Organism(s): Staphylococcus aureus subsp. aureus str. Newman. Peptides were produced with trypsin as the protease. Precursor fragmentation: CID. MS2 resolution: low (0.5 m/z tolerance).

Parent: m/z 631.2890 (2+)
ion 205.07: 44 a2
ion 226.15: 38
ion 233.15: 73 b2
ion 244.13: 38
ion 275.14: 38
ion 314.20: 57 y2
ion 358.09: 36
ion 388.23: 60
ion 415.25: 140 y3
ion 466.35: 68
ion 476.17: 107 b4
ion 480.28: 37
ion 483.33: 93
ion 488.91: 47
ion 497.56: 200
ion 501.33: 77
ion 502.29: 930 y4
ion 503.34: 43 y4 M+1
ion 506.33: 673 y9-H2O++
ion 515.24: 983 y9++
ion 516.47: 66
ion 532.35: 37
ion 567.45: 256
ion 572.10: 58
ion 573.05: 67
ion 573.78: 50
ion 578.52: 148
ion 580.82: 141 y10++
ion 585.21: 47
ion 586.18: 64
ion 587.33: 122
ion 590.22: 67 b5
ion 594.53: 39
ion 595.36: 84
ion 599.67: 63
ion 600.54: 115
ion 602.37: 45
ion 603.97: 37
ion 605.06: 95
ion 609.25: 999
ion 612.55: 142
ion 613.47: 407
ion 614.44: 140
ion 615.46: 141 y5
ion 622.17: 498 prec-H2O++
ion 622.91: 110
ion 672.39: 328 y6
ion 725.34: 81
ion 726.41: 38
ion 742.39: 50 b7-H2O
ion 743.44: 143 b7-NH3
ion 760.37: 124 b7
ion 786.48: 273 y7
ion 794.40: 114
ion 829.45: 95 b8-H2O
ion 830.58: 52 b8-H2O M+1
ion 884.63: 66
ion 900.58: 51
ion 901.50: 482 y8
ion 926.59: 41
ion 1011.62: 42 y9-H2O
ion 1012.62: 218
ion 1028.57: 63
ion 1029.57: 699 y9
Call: TMQDNGISTER[Label:13C(6)15N(4)]
Estimated probability: 0.99
Modified residues: a heavy SILAC label on R11 | Molecular formula: C42[13C]6H82N12[15N]4O21S | Monoisotopic mass: 1260.5644 Da | Intensity explained: 57% | Bonds covered: 9 of 10 | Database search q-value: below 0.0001 | Order not fixed by the main ion series: E10-R11